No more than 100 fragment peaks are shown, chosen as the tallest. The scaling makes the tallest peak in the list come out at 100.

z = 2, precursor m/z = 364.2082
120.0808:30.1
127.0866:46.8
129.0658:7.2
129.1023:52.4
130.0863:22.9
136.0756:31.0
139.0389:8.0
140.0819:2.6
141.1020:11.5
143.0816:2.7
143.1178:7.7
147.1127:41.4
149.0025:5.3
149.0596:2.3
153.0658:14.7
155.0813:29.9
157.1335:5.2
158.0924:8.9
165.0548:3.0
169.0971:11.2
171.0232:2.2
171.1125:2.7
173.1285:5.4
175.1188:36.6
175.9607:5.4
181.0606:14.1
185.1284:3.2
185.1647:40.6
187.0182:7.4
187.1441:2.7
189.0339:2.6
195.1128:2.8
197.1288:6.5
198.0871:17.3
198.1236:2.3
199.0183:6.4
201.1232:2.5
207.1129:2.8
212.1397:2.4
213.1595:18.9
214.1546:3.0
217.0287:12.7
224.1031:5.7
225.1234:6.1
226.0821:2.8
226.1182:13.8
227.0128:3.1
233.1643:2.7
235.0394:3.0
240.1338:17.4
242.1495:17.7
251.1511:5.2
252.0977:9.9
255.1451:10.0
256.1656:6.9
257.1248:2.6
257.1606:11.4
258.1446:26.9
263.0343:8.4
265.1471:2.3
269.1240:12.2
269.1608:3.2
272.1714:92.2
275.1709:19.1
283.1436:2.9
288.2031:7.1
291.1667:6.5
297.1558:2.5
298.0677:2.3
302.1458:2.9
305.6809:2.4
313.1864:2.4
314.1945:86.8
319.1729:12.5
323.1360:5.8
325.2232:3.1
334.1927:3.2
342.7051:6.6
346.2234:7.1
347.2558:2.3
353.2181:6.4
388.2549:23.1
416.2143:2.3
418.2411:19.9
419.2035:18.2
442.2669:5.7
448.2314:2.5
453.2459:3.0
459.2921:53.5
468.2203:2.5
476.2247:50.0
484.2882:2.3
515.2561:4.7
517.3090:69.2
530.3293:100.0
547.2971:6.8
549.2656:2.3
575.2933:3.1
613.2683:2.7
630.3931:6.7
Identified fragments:
147.1127 y1
275.1709 y2
388.2549 y3
459.2921 y4
530.3293 y5
314.1945 y6^2+
198.0871 b2
269.1240 b3
453.2459 b5
129.1023 y1-H2O
130.0863 y1-NH3
257.1606 y2-H2O
258.1446 y2-NH3
442.2669 y4-NH3
305.6809 y6-NH3^2+
240.1338 int(PAA)
256.1656 int(AAI)
313.1864 int(AIQ)
353.2181 int(PAAI)
Peptide call: [Carbamyl]-GPAAIQK (0.80)
Neutral mass: 726.402 Da

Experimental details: The material is from Homo sapiens. Recorded for this sample: strain: LX-2; material: hepatic stellate cells (live-cell labeling); comparison: 20 µM DP-PT probe versus 20 µM DP-PT probe plus 100 µM DP. The protein sample was treated with trypsin for digestion. Instrument and fragmentation method: Q Exactive, HCD.